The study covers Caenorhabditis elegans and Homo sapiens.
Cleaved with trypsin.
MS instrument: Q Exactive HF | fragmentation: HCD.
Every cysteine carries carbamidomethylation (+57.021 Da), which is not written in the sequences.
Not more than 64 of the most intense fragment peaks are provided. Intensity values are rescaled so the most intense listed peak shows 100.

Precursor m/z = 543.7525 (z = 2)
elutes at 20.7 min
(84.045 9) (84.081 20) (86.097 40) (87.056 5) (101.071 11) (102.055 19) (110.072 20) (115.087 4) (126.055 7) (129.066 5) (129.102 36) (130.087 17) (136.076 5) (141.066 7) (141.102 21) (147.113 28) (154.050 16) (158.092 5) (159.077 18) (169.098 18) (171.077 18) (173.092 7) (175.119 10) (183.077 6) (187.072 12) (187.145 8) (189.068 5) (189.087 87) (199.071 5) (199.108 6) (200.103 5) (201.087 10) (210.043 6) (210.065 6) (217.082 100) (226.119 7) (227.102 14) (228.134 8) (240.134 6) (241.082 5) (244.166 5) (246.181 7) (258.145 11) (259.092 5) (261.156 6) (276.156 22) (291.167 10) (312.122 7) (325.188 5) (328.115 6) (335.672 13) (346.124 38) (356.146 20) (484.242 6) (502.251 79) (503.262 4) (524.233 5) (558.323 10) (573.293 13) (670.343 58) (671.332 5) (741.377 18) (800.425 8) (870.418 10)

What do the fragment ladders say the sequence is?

The precursor at m/z 543.7525 with charge 2+ has a neutral mass of 1085.490 Da.

Beginning at water plus a proton (19.018), read the y ions from the C-terminus:
y1 147.113: +128.095 = K
y2 276.156: +129.043 = E
y4 502.251: +226.095 = a gap that fits E + P (order open)
y5 573.293: +71.042 = A
y6 670.343: +97.050 = P
y7 741.377: +71.034 = A
y8 870.418: +129.041 = E
Step from the last y ion to MH+: 216.08 = a gap that fits D + T, or E + S (order open)

b series (read from the N-terminus; start 1.007, a proton):
b2 217.082: +216.075 = a gap that fits D + T, or E + S (order open)
b3 346.124: +129.042 = E

So far the sequence reads [216.075]EAPA[226.095]EK, with masses in place of the unread parts.

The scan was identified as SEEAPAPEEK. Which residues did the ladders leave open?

216.075: SE, 216.075 by calculation
226.095: PE, 226.095 by calculation
Total: 1085.488 Da calculated, 1085.490 Da from the precursor.

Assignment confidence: high
What each peak is: {"147.113": "y(1)", "276.156": "y(2)", "502.251": "y(4)", "573.293": "y(5)", "670.343": "y(6)", "335.672": "y(6)^2", "741.377": "y(7)", "870.418": "y(8)", "217.082": "b(2)", "346.124": "b(3)", "129.102": "y(1)-H2O", "130.087": "y(1)-NH3", "258.145": "y(2)-H2O", "484.242": "y(4)-H2O", "199.071": "b(2)-H2O", "328.115": "b(3)-H2O", "189.087": "a(2)", "141.102": "internal AP-CO", "169.098": "internal AP", "173.092": "internal EA-CO", "183.077": "internal EA-H2O", "199.108": "internal PE-CO", "201.087": "internal EA", "227.102": "internal PE", "240.134": "internal APA", "241.082": "internal EE-H2O", "259.092": "internal EE", "356.146": "internal PEE", "524.233": "internal PAPEE", "84.045": "immonium E-H2O", "84.081": "immonium K-NH3", "102.055": "immonium E"}